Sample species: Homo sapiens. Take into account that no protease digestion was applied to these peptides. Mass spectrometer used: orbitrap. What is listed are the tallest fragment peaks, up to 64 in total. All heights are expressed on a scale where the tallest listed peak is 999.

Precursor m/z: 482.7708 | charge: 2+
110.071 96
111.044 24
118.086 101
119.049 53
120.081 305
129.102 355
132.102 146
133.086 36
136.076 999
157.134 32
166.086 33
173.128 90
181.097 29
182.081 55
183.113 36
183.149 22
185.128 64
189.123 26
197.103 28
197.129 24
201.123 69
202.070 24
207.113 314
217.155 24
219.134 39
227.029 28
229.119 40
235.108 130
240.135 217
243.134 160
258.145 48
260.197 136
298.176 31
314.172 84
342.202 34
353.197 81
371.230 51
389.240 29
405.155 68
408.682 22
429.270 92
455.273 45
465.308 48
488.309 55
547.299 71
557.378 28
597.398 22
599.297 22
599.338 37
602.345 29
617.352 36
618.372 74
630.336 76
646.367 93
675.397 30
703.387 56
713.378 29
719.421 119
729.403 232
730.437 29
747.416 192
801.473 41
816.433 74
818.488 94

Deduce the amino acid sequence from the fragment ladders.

A precursor at m/z 482.7708 with charge 2+ means a neutral mass of 963.527 Da.

With water plus a proton (19.018) as the starting point, the y ladder from the C-terminus reads:
y1 132.102: +113.084 = L/I
y2 260.197: +128.095 = K
y3 389.240: +129.043 = E
y4 488.309: +99.069 = V
y5 617.352: +129.043 = E
y6 730.437: +113.085 = L/I
y7 801.473: +71.036 = A
Step from the final y ion to the whole peptide (MH+): 163.06 = Y

The peptide YALEVEKI is the match, with a theoretical mass of 963.528 Da. Note that the steps do not separate L from I.

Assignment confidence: near certain
Marked peaks: 132.102 -> y1, 136.076 -> Y immonium, 207.113 -> a2, 235.108 -> b2, 260.197 -> y2, 314.172 -> internal ALE, 342.202 -> internal LEV, 371.230 -> y3-H2O, 389.240 -> y3, 488.309 -> y4, 599.338 -> y5-H2O, 617.352 -> y5, 730.437 -> y6, 801.473 -> y7